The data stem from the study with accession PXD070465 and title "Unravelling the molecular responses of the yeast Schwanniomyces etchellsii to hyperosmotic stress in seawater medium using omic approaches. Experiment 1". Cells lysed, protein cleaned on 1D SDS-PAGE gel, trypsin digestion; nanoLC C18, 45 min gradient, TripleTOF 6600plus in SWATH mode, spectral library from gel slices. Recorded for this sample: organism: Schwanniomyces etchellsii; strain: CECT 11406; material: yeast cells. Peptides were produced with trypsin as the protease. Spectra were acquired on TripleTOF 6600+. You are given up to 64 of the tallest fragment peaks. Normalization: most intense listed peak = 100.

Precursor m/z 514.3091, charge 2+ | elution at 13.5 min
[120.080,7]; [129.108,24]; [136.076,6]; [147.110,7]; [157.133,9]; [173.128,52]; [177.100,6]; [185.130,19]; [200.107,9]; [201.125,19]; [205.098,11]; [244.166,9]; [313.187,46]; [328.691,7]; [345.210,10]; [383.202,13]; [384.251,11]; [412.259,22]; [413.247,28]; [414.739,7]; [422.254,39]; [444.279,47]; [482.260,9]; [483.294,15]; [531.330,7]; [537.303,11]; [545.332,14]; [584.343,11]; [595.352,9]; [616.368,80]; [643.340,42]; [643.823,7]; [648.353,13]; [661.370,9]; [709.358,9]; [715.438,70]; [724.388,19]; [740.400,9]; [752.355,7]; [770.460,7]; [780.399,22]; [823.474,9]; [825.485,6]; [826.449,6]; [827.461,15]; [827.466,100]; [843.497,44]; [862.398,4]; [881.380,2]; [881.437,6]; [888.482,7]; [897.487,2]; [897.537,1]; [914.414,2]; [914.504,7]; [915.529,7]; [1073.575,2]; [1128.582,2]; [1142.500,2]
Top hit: LAQVATPLSK (confident, 99%)
PTMs: none | Molecular formula: C46H82N12O14 | Calculated mass: 1026.6073 Da | Precursor mass error: -3.6 ppm | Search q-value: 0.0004 | Measured neutral mass: 1026.604 Da | Residues whose order the peaks leave open: L1-A2, P7-K10
What each peak is: 616.368 -> y6, 715.438 -> y7, 173.128 -> internal LS-CO, 444.279 -> y4, 313.187 -> b3, 843.497 -> y8, 422.254 -> y8(2+), 413.247 -> y8-H2O(2+), 412.259 -> b4, 201.125 -> internal LS, 185.130 -> b2, 483.294 -> b5, 545.332 -> y5, 584.343 -> b6, 157.133 -> a2, 825.485 -> y8-H2O